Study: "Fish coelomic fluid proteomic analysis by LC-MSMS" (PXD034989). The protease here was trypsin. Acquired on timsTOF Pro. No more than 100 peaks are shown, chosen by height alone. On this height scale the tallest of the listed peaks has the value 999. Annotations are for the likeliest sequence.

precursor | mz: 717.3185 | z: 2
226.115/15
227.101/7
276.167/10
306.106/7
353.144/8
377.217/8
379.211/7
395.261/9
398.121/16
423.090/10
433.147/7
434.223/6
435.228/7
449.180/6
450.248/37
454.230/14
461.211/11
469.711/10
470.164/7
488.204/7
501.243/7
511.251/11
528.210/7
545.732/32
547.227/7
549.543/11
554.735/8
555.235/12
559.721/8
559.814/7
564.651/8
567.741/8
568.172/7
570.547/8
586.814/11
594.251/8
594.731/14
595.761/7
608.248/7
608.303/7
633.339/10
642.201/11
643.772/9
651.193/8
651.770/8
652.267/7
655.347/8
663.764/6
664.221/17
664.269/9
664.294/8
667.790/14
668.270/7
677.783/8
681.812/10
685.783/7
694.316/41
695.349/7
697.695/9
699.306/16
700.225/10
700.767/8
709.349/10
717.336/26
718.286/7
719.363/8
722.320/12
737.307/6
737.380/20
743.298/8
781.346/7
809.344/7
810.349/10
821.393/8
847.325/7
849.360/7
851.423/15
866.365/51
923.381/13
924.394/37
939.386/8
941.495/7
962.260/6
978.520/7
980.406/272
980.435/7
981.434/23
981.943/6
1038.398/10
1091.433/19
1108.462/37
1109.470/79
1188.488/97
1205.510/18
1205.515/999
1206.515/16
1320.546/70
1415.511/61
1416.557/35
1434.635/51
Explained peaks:
ion	m/z
y4	450.25
y6	694.32
y7	809.34
y8	866.37
y9	923.38
y10	980.41
y11	1108.46
y11++	554.74
y12	1205.52
y13	1320.55
b4	454.23
b5	511.25
b12	1188.49
y11-NH3	1091.43
y11-H2O++	545.73
y12-H2O++	594.25
y13-H2O++	651.77
y13-H2O++ isotope	652.27
y12 isotope	1206.52
Peptide call: IDPQGGGDEDGFAR
Match probability: 0.99
PTMs: none | Molecular formula: C59H88N18O24 | Share of listed intensity explained: 64% | Backbone bonds with an ion: 10 of 13 | Measured neutral mass: 1432.622 Da | Stretches of unproven order: E9-D10, G11-F12, A13-R14